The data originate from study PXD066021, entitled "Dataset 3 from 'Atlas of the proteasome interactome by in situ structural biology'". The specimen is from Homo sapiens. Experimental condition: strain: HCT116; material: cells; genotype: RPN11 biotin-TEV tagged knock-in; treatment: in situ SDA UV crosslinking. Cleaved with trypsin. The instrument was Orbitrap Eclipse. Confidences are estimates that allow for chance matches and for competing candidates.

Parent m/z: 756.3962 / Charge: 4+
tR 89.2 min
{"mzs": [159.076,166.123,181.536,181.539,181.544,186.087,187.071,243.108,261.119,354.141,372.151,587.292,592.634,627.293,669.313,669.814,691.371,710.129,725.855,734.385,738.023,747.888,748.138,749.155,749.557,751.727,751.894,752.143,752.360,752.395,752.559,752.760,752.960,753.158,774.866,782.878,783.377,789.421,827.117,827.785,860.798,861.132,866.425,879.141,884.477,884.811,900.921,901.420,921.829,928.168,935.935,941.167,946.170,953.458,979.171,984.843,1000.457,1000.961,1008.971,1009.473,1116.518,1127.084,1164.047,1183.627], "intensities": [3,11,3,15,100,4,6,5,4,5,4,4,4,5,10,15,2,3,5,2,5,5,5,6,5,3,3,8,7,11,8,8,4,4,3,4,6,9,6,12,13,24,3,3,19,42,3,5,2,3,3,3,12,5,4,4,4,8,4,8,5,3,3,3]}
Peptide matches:
1. ADGQATLLNLLLRNYLHYSLYDQAEK	0.90
Modifications: none | Elemental formula: C136H212N36O42 | Precursor error: -0.1 ppm | Explained intensity: 37% | Backbone bonds with an ion: 10 of 25 | Protein match: 26S proteasome non-ATPase regulatory subunit 3 (PSMD3, O43242) | Observed mass: 3021.556 Da | Termini: one end was not made by the enzyme
Fragment matches: 159.076 [a2], 187.071 [b2], 354.141 [b4-H2O], 372.151 [b4], 627.293 [y10²⁺], 751.727 [y18³⁺], 751.894 [prec-H2O⁴⁺], 752.143 [prec-NH3⁴⁺], 752.395 [b8-H2O], 789.421 [y19³⁺], 827.117 [y20³⁺], 860.798 [y21³⁺], 861.132 [y21³⁺ 13C], 866.425 [y7], 884.477 [y22³⁺], 884.811 [y22³⁺ 13C], 946.170 [y24³⁺], 953.458 [y8], 1116.518 [y9], 1127.084 [y18²⁺], 1183.627 [y19²⁺]